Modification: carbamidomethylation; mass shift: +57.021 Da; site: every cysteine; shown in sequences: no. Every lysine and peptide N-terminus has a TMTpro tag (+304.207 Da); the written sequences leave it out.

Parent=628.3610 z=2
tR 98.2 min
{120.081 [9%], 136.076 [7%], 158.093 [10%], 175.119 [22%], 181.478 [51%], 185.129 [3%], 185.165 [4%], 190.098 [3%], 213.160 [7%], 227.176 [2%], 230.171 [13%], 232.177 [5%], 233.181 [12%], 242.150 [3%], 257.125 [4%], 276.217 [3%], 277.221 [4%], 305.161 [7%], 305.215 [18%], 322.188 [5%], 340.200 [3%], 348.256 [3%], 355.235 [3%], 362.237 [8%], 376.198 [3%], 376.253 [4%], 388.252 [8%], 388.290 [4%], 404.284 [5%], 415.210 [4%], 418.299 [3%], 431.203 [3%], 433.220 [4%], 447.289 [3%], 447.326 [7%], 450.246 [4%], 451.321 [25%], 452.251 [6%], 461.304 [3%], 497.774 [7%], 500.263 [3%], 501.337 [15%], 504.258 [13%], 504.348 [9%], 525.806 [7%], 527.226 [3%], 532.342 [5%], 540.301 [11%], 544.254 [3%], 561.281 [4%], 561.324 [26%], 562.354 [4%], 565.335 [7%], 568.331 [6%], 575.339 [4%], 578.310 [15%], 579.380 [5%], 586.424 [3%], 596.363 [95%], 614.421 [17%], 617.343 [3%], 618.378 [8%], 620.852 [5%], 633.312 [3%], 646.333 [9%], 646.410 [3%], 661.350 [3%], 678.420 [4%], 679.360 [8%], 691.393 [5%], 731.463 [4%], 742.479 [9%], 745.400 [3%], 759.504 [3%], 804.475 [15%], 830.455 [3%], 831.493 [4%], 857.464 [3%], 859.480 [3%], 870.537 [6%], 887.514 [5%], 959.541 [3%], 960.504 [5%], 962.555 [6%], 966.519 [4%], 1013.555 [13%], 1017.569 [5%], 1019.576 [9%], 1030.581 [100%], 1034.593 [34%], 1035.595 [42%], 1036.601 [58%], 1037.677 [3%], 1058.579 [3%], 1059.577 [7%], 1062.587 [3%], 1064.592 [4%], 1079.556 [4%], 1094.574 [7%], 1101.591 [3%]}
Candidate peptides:
#1 M(+15.99)LIQQFR | high, 90%
Modified residues: oxidation on M1
Formula: C50[13C]7H95N13[15N]2O14S
Monoisotopic mass: 1254.7079 Da
Mass error: -0.4 ppm
Bond coverage: 6 of 6
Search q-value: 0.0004
Observed mass: 1254.707 Da
Stretches of unproven order: none
Interpreted peaks: [(596.363, "precursor-CH4SO²⁺"), (175.119, "y1"), (305.215, "intact tag"), (614.421, "b3-CH4SO"), (578.310, "y4"), (501.337, "b2-CH4SO"), (804.475, "y6"), (158.093, "y1-NH3"), (742.479, "b4-CH4SO"), (120.081, "immonium F"), (305.161, "y2-NH3"), (565.335, "b2"), (452.251, "b1"), (870.537, "b5-CH4SO"), (691.393, "y5"), (322.188, "y2"), (561.281, "y4-NH3"), (433.220, "y3-NH3"), (678.420, "b3"), (450.246, "y3")]

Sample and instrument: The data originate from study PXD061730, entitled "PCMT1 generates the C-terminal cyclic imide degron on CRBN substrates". The study covers Homo sapiens and Mus musculus. Recorded for this sample: run type: fraction series; material: hippocampus; tmt channels: wild type and Crbn knockout mice (4 each); fraction: 10. The sample was digested using trypsin. Which instrument and fragmentation? Orbitrap Eclipse and HCD.